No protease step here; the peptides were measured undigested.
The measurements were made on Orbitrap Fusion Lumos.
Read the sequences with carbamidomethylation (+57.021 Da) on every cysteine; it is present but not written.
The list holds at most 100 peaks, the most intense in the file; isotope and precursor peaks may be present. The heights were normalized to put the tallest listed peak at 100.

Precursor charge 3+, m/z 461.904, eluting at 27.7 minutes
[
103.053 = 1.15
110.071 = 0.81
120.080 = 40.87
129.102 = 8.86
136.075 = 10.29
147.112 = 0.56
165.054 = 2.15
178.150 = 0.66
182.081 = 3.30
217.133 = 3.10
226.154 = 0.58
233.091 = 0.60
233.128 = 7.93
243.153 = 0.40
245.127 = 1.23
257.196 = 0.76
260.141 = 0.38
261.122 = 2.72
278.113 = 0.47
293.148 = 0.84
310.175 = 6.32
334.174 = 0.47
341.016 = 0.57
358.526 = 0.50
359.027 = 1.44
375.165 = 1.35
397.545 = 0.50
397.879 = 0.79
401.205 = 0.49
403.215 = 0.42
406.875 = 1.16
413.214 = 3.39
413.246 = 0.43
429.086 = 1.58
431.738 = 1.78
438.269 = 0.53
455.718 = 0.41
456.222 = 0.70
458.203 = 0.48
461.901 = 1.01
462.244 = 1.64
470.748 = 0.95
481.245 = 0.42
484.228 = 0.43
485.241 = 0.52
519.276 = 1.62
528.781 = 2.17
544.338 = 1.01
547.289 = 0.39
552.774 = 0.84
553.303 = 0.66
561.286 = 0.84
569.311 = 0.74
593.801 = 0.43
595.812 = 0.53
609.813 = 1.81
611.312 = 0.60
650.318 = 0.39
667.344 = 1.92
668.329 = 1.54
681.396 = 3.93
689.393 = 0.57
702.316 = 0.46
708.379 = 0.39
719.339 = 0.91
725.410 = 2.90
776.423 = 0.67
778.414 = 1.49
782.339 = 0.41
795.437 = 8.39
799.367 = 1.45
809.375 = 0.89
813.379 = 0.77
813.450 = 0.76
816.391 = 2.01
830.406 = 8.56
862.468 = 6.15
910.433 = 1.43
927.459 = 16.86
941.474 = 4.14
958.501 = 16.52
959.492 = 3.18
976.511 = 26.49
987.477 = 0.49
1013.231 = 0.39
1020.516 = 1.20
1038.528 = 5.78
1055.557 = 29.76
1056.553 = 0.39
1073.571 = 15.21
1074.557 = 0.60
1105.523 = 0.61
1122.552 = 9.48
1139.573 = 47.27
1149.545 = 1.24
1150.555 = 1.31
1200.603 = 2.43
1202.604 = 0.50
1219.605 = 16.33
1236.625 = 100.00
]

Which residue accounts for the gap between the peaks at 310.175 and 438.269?
Spacing 128.094 -> lysine (K), residue mass 128.095.

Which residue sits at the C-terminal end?
Tyrosine (Y).

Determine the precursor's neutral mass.
1382.690 Da, obtained as 3 × (m/z − 1.00728).

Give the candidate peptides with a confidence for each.
#1 FPYNHRMKKY (near certain)

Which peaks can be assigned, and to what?
1236.63 y9; 1139.57 y8; 120.08 imm. F; 976.51 y7; 1219.61 y9-NH3; 136.08 imm. Y; 1122.55 y8-NH3; 233.13 int(PY-CO); 310.18 y2; 862.47 y6; 182.08 y1; 959.49 y7-NH3; 217.13 a2; 725.41 y5; 261.12 int(PY); 431.74 y6 2+; 799.37 int(PYNHRM); 375.17 int(PYN); 245.13 b2; 544.34 int(RMKK); 461.90 parent 3+; 293.15 y2-NH3; 110.07 imm. H; 257.20 int(KK); 569.31 y4; 456.22 parent-NH3 3+; 553.30 int(HRMK); 438.27 y3; 278.11 int(YN); 708.38 y5-NH3; 260.14 int(MK)